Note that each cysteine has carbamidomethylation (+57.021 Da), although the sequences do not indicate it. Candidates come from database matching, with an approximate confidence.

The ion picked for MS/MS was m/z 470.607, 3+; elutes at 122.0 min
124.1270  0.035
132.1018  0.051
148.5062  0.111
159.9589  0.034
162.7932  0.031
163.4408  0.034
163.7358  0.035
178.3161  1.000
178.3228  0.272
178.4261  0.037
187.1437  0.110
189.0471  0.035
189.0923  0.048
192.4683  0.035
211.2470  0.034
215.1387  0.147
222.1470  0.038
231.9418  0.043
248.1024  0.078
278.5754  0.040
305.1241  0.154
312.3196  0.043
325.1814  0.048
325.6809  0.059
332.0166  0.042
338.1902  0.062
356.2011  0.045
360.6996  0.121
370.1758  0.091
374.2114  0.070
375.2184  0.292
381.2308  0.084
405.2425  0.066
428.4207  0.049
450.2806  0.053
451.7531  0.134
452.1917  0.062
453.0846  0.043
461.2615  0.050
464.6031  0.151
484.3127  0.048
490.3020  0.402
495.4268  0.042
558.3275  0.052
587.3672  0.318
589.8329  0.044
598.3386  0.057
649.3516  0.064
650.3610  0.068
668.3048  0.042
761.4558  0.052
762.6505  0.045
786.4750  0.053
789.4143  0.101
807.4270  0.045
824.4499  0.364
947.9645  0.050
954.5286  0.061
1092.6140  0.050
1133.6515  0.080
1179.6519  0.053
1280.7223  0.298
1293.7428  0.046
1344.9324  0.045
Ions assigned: 490.3020 [y4], 761.4558 [y7 +ASI], 381.2308 [y7^2+], 598.3386 [y11^2+], 587.3672 [z5], 1092.6140 [z10], 1179.6519 [z11 +S], 215.1387 [b2 +TI], 649.3516 [b6], 807.4270 [b8 +AS], 824.4499 [c8], 1133.6515 [c11 +IPV], 1280.7223 [c12 +F], 1293.7428 [z12+H], 789.4143 [b8-H2O], 187.1437 [a2], 464.6031 [precursor-H2O^3+]
Interpretation: TISLYAASIPVFK
Certainty: 99%
PTMs: none; Formula: C68H108N14O18; Monoisotopic mass: 1408.7966 Da; Intensity explained: 38%; Backbone bonds with an ion: 7 of 12; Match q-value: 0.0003; Precursor neutral mass: 1408.799 Da

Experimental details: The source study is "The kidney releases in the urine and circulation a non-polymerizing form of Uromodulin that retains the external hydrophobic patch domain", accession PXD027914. Conditions of this sample: organism: Homo sapiens; method: Orbitrap Fusion Lumos, trypsin digest, EThcD. The protease here was trypsin. Fragmentation by EThcD.